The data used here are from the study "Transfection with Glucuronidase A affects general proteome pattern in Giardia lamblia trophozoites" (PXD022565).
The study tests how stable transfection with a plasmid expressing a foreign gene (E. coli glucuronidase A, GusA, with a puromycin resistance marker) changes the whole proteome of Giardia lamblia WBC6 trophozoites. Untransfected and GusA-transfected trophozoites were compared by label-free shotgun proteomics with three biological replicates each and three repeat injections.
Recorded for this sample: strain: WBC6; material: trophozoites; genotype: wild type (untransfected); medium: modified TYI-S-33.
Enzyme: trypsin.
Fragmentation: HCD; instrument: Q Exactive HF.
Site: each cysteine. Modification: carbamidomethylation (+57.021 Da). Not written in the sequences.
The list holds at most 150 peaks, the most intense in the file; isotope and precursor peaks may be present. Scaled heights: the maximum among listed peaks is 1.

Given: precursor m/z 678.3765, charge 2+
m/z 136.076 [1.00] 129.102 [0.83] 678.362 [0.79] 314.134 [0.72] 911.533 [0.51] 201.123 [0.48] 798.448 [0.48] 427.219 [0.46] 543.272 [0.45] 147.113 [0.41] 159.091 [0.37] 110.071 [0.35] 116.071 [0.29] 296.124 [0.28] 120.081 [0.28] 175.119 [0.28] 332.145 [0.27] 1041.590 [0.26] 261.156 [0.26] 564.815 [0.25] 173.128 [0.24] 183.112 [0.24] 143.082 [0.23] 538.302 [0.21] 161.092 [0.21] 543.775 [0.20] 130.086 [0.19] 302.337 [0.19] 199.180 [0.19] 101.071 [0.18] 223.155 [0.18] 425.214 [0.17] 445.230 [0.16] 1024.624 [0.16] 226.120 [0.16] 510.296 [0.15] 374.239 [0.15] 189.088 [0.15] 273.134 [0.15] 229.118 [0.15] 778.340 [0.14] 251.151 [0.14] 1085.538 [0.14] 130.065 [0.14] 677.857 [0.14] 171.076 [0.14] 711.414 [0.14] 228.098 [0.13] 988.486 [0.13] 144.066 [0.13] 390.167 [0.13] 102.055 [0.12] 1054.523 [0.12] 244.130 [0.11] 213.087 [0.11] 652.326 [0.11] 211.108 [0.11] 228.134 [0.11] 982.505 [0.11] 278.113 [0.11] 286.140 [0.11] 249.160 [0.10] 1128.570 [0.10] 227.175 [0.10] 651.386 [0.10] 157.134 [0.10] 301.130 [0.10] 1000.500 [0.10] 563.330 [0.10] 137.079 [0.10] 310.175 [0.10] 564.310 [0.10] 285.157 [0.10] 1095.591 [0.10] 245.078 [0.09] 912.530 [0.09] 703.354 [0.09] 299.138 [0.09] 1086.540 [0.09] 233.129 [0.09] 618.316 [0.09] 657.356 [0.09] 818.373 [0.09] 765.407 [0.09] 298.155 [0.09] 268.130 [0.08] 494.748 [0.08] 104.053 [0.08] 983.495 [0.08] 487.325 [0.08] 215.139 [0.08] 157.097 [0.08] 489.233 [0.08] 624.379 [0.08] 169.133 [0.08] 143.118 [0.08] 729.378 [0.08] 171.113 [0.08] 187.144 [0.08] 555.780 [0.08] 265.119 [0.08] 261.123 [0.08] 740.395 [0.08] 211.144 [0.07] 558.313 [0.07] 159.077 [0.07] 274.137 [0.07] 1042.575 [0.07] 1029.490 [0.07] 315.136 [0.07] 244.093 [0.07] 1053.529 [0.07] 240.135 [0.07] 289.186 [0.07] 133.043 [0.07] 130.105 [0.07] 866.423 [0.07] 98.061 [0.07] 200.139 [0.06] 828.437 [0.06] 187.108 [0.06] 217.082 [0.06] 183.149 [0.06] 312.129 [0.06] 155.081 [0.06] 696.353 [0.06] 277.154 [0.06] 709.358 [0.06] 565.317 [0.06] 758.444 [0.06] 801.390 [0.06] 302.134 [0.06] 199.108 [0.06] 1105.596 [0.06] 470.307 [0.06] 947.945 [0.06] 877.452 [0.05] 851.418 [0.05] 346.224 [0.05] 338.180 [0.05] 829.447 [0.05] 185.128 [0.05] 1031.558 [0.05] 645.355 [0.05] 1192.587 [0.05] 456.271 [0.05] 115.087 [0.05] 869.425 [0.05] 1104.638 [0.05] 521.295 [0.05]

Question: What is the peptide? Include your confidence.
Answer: (ac)-TSTLLSSHILNK
Confidence: 0.90
Alternatives: -

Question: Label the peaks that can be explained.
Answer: y1 = 147.113; y2 = 261.156; y3 = 374.239; y4 = 487.325; y5 = 624.379; y6 = 711.414; y7 = 798.448; y8 = 911.533; y8(2+) = 456.271; y9 = 1024.624; y10(2+) = 563.330; b1 = 144.066; b3 = 332.145; b4 = 445.230; b5 = 558.313; b6 = 645.355; b8 = 869.425; b10 = 1095.591; y1-H2O = 129.102; y1-NH3 = 130.086; y2-NH3 = 244.130; b2-H2O = 213.087; b3-H2O = 314.134; b4-H2O = 427.219; b8-H2O = 851.418; a1 = 116.071; int. SSH = 312.129; int. SHI = 338.180; int. LSSH = 425.214; Imm-H = 110.071; y1-H2O M+1 = 130.105; b3-H2O M+1 = 315.136; y8 M+1 = 912.530